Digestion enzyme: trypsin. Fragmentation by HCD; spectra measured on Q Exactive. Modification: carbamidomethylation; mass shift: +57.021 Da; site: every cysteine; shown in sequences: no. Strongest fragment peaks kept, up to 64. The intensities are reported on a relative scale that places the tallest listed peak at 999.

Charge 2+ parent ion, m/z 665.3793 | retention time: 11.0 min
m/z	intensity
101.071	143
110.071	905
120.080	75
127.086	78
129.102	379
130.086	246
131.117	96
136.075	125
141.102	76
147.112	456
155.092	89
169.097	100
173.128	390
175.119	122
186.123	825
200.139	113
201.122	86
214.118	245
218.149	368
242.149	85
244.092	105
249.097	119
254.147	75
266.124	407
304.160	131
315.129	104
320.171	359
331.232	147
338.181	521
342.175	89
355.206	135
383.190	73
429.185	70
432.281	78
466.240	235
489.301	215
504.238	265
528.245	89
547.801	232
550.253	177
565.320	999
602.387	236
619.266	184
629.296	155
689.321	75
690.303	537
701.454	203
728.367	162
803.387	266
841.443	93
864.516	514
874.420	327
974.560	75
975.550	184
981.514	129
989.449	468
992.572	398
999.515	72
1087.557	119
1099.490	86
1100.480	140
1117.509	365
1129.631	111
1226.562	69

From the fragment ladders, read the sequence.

From precursor m/z 665.3793 and charge 2+, the neutral mass comes to 1328.744 Da.

y series, C-terminal end first, starting from the mass of water plus a proton (19.018):
y1 147.112: +128.094 = K
y2 218.149: +71.037 = A
y3 331.232: +113.083 = L/I
y4 432.281: +101.049 = T
y5 489.301: +57.020 = G
y6 602.387: +113.086 = L/I
y7 701.454: +99.067 = V
y8 864.516: +163.062 = Y
y9 992.572: +128.056 = Q
y10 1129.631: +137.059 = H
Remaining mass between the last y ion and MH+: 200.12 = a gap that could be L/I + S, or T + V

b ladder, read from the N-terminal end, beginning with a proton (1.007):
b2 201.122: +200.115 = a gap that could be L/I + S, or T + V
b3 338.181: +137.059 = H
b4 466.240: +128.059 = Q
b5 629.296: +163.056 = Y
b6 728.367: +99.071 = V
b7 841.443: +113.076 = L/I
b9 999.515: +158.072 = a gap that could be A + S, or G + T
Step from the final b ion to the whole peptide (MH+ - H2O): 312.23 = a gap of unknown composition

So far the sequence reads <200.115>HQYVLGTLAK, with masses in place of the unread parts. Leu and Ile weigh the same, so both are written L.

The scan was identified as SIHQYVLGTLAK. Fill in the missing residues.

200.115 Da is SI, whose residues add up to 200.116.
The peptide's calculated mass is 1328.745 Da.

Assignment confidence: 99%
Explained peaks:
147.112  y1
218.149  y2
331.232  y3
432.281  y4
489.301  y5
602.387  y6
701.454  y7
864.516  y8
992.572  y9
1129.631  y10
565.320  y10²⁺
201.122  b2
338.181  b3
466.240  b4
629.296  b5
728.367  b6
841.443  b7
999.515  b9
129.102  y1-H2O
130.086  y1-NH3
200.139  y2-H2O
974.560  y9-H2O
975.550  y9-NH3
320.171  b3-H2O
981.514  b9-H2O
547.801  b10-H2O²⁺
173.128  a2
266.124  internal-HQ
429.185  internal-HQY
101.071  imm(Q)
110.071  imm(H)
136.075  imm(Y)